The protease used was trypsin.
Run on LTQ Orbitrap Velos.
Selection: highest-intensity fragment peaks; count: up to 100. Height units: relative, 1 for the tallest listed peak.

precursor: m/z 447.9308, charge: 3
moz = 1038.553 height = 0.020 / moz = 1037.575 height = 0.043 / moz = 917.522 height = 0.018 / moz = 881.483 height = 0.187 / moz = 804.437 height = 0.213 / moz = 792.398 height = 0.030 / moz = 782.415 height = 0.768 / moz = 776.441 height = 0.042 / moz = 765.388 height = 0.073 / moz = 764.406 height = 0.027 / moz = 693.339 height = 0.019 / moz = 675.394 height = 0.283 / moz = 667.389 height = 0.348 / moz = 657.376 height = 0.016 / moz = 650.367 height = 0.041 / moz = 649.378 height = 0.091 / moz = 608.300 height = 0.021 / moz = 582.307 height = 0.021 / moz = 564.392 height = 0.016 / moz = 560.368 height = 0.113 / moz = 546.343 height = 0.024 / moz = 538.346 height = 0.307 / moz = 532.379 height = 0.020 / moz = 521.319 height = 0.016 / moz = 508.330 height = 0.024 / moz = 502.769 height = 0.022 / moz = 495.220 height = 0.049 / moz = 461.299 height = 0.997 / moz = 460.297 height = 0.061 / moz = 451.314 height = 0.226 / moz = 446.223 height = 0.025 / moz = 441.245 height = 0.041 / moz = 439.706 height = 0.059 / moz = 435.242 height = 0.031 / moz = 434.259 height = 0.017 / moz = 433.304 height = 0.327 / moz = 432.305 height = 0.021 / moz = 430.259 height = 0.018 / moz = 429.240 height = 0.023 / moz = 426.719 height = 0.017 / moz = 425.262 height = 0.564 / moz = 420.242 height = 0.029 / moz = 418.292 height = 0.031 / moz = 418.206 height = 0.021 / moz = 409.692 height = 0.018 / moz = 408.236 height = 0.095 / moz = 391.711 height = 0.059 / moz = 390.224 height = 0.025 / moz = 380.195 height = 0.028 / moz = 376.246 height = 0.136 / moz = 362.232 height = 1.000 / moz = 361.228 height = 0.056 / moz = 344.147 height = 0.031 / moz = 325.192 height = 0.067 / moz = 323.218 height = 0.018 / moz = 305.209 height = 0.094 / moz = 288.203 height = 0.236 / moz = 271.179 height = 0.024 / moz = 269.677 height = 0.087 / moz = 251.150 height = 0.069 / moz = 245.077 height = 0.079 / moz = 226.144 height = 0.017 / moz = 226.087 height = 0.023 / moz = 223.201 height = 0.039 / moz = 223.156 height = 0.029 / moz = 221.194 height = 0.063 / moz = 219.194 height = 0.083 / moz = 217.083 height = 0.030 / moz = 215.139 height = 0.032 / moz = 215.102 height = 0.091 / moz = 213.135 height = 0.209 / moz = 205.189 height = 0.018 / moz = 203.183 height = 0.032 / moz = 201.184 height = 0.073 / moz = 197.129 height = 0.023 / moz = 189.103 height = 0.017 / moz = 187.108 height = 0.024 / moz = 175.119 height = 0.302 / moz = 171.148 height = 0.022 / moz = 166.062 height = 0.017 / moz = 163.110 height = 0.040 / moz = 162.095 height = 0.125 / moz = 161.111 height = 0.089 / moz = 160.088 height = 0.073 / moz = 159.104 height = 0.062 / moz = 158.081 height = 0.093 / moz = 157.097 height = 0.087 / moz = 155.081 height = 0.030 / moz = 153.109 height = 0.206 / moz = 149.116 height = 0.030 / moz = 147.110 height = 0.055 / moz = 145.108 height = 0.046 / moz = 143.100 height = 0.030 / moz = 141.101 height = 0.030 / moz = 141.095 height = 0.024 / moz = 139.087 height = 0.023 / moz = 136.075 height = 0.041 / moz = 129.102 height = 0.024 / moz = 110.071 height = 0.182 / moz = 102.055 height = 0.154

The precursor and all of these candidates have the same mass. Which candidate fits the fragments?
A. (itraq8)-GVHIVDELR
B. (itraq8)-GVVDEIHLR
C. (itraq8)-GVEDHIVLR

(B)
Matching the b and y ions to the spectrum gives 6 for A, 17 for B and 6 for C.

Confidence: 0.99
Peak labels: y1 175.119 | y2 288.203 | y3 425.262 | y3++ 213.135 | y4 538.346 | y4++ 269.677 | y5 667.389 | y6 782.415 | y6++ 391.711 | y7 881.483 | y7++ 441.245 | b1 362.232 | b2 461.299 | b3 560.368 | b4 675.394 | b5 804.437 | b6 917.522 | y2-NH3 271.179 | y3-NH3 408.236 | y4-NH3 521.319 | y5-H2O 649.378 | y5-NH3 650.367 | y5-H2O++ 325.192 | y6-H2O 764.406 | y6-NH3 765.388 | a2 433.304 | a3 532.379 | a5 776.441 | int VD-CO 187.108 | int VD 215.102 | int DE-CO 217.083 | int IH-CO 223.156 | int DE 245.077 | int IH 251.150 | int VDE 344.147 | int EIH 380.195 | int DEIH 495.220 | immonium E 102.055 | immonium H 110.071